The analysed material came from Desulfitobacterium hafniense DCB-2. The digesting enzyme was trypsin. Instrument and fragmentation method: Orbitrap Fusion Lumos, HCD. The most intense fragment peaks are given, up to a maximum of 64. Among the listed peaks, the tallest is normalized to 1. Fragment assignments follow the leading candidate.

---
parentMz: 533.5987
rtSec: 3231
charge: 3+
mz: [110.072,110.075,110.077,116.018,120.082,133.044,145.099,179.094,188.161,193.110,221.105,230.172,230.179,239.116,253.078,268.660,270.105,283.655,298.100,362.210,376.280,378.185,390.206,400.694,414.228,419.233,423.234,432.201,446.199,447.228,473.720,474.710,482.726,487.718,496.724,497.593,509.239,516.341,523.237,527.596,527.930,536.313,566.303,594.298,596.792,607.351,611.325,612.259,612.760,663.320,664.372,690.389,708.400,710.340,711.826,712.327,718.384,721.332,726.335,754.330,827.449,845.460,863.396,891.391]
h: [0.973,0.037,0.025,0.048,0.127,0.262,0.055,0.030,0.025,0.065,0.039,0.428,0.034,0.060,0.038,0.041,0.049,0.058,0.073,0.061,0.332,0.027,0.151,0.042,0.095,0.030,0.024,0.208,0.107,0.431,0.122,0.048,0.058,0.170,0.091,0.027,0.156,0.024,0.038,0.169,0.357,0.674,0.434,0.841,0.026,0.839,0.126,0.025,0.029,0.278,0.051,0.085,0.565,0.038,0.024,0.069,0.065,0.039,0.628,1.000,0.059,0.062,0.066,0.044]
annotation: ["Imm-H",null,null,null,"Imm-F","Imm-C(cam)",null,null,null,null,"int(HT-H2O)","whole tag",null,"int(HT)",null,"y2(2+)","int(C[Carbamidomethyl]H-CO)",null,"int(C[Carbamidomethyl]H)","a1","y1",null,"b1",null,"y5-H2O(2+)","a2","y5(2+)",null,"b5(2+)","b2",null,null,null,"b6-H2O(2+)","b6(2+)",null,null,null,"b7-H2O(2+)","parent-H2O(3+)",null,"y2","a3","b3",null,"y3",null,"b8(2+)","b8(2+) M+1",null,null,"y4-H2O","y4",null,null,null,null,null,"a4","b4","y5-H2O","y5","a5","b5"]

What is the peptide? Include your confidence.
[TMT6plex]-C[Carbamidomethyl]GFC[Carbamidomethyl]HTAC[Carbamidomethyl]K[TMT6plex]
How sure: secure

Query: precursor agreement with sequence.
The computed m/z is 533.5929; the error is therefore +10.8 ppm.

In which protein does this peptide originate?
Glycolate oxidase iron-sulfur subunit (Dhaf_4384, B8FVI7), residues 17 to 25.